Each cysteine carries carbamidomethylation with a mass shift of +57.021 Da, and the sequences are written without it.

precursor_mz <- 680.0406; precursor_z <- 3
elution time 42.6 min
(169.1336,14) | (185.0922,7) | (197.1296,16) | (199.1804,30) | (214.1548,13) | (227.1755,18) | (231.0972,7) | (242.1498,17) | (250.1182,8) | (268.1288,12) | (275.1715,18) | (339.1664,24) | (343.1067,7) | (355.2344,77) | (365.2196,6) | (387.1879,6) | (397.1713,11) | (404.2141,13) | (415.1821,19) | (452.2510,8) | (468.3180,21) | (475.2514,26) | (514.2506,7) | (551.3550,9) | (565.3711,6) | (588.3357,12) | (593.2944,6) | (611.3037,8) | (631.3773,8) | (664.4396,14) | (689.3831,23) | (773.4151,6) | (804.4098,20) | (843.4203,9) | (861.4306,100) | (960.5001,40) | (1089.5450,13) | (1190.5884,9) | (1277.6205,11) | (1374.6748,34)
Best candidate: IIQIPVPSTEVGDTLAEGAK
Estimated probability: 99%
PTMs: none; Matched intensity: 85%; Cleavages seen: 16 of 19; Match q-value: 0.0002; Protein match: Prolyl endopeptidase (LOC112289886, A0A2K1JRJ6); Position in protein: 500-519; Residues the ladder does not order: G18-K20
Fragment matches:
| m/z | ion |
|---|---|
| 169.1336 | PV-CO internal |
| 185.0922 | PS internal |
| 197.1296 | PV internal |
| 199.1804 | a2 |
| 214.1548 | IQ-CO internal |
| 227.1755 | b2 |
| 231.0972 | TE internal |
| 242.1498 | IQ internal |
| 275.1715 | y3 |
| 355.2344 | b3 |
| 387.1879 | y4-NH3 |
| 404.2141 | y4 |
| 415.1821 | PSTE internal |
| 468.3180 | b4 |
| 475.2514 | y5 |
| 514.2506 | PSTEV internal |
| 565.3711 | b5 |
| 588.3357 | y6 |
| 611.3037 | PVPSTE internal |
| 664.4396 | b6 |
| 689.3831 | y7 |
| 804.4098 | y8 |
| 843.4203 | y9-H2O |
| 861.4306 | y9 |
| 960.5001 | y10 |
| 1089.5450 | y11 |
| 1190.5884 | y12 |
| 1277.6205 | y13 |
| 1374.6748 | y14 |

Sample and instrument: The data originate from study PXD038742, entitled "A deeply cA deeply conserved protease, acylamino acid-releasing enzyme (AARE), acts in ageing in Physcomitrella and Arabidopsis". Sample details: organism: Physcomitrella patens. For digestion, trypsin was used. Spectrometer: Q Exactive.